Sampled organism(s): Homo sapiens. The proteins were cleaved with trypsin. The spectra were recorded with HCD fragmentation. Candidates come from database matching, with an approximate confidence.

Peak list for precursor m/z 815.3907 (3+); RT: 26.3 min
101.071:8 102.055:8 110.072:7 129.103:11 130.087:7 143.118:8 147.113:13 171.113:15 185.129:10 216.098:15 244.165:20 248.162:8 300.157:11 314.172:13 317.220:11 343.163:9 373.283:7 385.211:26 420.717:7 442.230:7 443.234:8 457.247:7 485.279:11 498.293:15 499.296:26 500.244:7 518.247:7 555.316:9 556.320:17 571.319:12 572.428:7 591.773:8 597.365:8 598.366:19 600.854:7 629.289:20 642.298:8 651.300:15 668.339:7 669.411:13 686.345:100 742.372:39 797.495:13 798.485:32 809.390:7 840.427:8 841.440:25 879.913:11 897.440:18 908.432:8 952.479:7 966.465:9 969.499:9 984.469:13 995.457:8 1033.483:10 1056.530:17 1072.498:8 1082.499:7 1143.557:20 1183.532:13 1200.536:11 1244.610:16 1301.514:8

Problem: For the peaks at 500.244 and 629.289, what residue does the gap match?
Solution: The gap is 129.045, which matches glutamate (E), residue mass 129.043.

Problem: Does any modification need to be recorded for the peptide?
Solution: Affirmative: deamidation on N20.

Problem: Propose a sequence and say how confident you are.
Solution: ERLTADPGGSSETSSQVLEN(deam)HTK [firm, 99%]

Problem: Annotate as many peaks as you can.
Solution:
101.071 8 immonium Q
102.055 8 a1
110.072 7 immonium H
129.103 11 y1-H2O
130.087 7 y1-NH3
143.118 8 n/a
147.113 13 y1
171.113 15 n/a
185.129 10 n/a
216.098 15 internal SQ
244.165 20 n/a
248.162 8 y2
300.157 11 n/a
314.172 13 n/a
317.220 11 n/a
343.163 9 n/a
373.283 7 n/a
385.211 26 n/a
420.717 7 b8 2+
442.230 7 n/a
443.234 8 n/a
457.247 7 n/a
485.279 11 n/a
498.293 15 n/a
499.296 26 n/a
500.244 7 y4
518.247 7 n/a
555.316 9 n/a
556.320 17 n/a
571.319 12 b5
572.428 7 n/a
591.773 8 b12-H2O 2+
597.365 8 n/a
598.366 19 n/a
600.854 7 n/a
629.289 20 y5
642.298 8 b13-H2O 2+
651.300 15 b13 2+
668.339 7 b6-H2O
669.411 13 n/a
686.345 100 b6
742.372 39 y6
797.495 13 n/a
798.485 32 n/a
809.390 7 p-H2O 3+
840.427 8 b8
841.440 25 y7
879.913 11 y17 2+
897.440 18 b9
908.432 8 b18 2+
952.479 7 y8-NH3
966.465 9 b10-H2O
969.499 9 y8
984.469 13 b10
995.457 8 n/a
1033.483 10 n/a
1056.530 17 y9
1072.498 8 n/a
1082.499 7 n/a
1143.557 20 y10
1183.532 13 b12-NH3
1200.536 11 b12
1244.610 16 y11
1301.514 8 n/a

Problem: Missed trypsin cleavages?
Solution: Total missed: 1 (after R2).

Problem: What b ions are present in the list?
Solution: b5, b6, b8, b9, b10, b12, b13 and b18.